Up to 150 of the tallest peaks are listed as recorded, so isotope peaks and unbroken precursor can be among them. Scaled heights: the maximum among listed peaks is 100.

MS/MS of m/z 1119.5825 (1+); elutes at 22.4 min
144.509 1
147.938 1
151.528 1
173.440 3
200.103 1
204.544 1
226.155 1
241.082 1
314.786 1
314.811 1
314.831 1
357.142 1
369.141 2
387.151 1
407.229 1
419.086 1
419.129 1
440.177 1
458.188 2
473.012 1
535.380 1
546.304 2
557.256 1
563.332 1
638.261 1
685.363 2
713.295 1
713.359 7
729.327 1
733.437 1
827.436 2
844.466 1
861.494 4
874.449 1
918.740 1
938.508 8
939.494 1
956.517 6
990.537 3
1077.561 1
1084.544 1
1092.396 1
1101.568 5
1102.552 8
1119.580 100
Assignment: EEQAVRPKY, probability 99%
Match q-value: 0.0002
Protein match: G2/mitotic-specific cyclin-B1 (CCNB1, P14635)
Taxon: Homo sapiens
Residues whose order the peaks leave open: P7-K8
Fragment annotation: [(1119.580, "precursor"), (938.508, "b8"), (1102.552, "precursor-17"), (713.359, "b6"), (1101.568, "precursor-18"), (861.494, "y7"), (990.537, "y8"), (685.363, "a6"), (546.304, "y4-17"), (458.188, "b4"), (407.229, "y3"), (440.177, "b4-18"), (226.155, "internal-PK"), (387.151, "b3"), (844.466, "y7-17"), (557.256, "b5"), (733.437, "y6"), (563.332, "y4"), (200.103, "internal-QA")]

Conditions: The sample was taken from Homo sapiens. The samples were not digested with a protease. Acquisition instrument: Orbitrap Fusion.